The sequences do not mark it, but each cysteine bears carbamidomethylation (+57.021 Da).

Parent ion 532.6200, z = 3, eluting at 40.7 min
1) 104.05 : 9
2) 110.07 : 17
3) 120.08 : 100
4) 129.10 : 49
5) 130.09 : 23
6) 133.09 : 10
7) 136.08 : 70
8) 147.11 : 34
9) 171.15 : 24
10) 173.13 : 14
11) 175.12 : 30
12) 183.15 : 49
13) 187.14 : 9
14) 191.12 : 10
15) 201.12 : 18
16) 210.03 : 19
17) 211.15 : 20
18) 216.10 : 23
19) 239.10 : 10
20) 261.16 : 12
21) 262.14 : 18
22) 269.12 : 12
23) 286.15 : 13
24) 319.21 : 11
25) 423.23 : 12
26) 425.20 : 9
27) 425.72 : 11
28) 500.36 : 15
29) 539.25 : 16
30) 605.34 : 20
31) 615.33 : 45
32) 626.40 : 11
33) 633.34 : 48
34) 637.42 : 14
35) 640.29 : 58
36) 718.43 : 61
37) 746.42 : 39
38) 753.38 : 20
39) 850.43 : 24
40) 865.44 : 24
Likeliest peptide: ERIFSLPITNYDK (0.99)
Modifications: none; Chemical formula: C73H114N18O22; Calculated mass: 1594.8355 Da; Precursor error: +1.7 ppm; Backbone bonds with an ion: 8 of 12; From protein: Dynein axonemal heavy chain 1 (DNAH1, Q9P2D7); Residues: 1000-1012; Organism: Homo sapiens; Order not shown by the fragments: E1-R2, I3-S5, T9-N10
Marked peaks: {"immonium F": 120.08, "immonium Y": 136.08, "a6": 718.43, "y5": 640.29, "y1-H2O": 129.10, "internal LP-CO": 183.15, "b5": 633.34, "b5-H2O": 615.33, "b6": 746.42, "y1": 147.11, "y7": 850.43, "y1-NH3": 130.09, "internal TN": 216.10, "a5": 605.34, "y6": 753.38, "internal LP": 211.15, "y2": 262.14, "internal SL": 201.12, "internal SL-CO": 173.13, "b2": 286.15, "b2-NH3": 269.12, "internal IF": 261.16, "y7^2": 425.72, "b3-H2O^2": 191.12, "y3": 425.20}

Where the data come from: Sample: Homo sapiens. Sample details: material: ejaculated spermatozoa. Proteolysis: trypsin. Ion dissociation was performed by HCD.